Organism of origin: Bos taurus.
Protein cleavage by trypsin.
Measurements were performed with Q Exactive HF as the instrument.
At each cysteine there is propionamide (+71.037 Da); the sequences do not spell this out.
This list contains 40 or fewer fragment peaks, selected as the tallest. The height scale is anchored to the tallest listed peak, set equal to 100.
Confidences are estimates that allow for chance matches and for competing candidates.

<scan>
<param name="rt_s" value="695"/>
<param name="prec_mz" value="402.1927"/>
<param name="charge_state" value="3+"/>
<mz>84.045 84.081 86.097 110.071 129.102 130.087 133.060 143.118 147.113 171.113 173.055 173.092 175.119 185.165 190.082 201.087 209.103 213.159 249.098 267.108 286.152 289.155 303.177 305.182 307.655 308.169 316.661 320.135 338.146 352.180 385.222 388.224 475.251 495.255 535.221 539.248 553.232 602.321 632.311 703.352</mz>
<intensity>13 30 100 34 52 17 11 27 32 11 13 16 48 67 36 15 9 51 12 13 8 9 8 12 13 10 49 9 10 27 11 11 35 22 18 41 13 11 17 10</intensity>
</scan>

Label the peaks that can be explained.
86.097,imm. L/I
129.102,y1-H2O
539.248,y5
475.251,y5-CH4SO
110.071,imm. H
147.113,y1
84.081,imm. K-NH3
535.221,b5-H2O
130.087,y1-NH3
553.232,b5
84.045,imm. E-H2O
267.108,b2
249.098,b2-H2O
305.182,y3
338.146,b3
320.135,b3-H2O

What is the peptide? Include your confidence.
EHAQSLSM[Oxidation]GTK
Certainty: 99%

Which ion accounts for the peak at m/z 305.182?
The ion at m/z 305.182 is y3, corresponding to the last 3 residues (GTK), charge 1+.

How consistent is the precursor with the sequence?
The theoretical value, m/z 402.1924, yields a relative error of +0.7 ppm.

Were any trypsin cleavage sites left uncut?
Missed sites: 0.

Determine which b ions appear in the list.
b2, b3 and b5.